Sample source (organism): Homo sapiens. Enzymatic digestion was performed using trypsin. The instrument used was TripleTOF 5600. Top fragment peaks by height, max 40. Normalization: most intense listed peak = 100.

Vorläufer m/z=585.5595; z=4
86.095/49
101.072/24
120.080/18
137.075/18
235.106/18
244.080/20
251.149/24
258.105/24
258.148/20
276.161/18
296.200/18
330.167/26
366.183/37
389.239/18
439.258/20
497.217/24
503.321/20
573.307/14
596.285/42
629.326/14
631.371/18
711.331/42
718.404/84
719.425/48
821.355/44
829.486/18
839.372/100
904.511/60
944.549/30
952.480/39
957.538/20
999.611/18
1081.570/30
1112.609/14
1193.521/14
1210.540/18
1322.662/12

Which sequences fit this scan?
LHDMVDQLEQILSVSELLEK (prob. 0.99)

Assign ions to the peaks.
[(86.095, "Imm-L/I"), (101.072, "Imm-Q"), (251.149, "b2"), (258.148, "y2-H2O"), (330.167, "internal SEL"), (366.183, "b3"), (389.239, "y3"), (497.217, "b4"), (596.285, "b5"), (631.371, "y5"), (718.404, "y6"), (821.355, "b7-H2O"), (839.372, "b7"), (904.511, "y8"), (1322.662, "b11")]

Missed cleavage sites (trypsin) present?
None were missed.

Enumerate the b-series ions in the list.
b2, b3, b4, b5, b7 and b11.

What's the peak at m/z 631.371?
The identity of the m/z 631.371 peak is y5: the last 5 residues (ELLEK), charge 1+.

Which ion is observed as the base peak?
mz=839.372; ion=b7; description=the first 7 residues (LHDMVDQ), charge 1+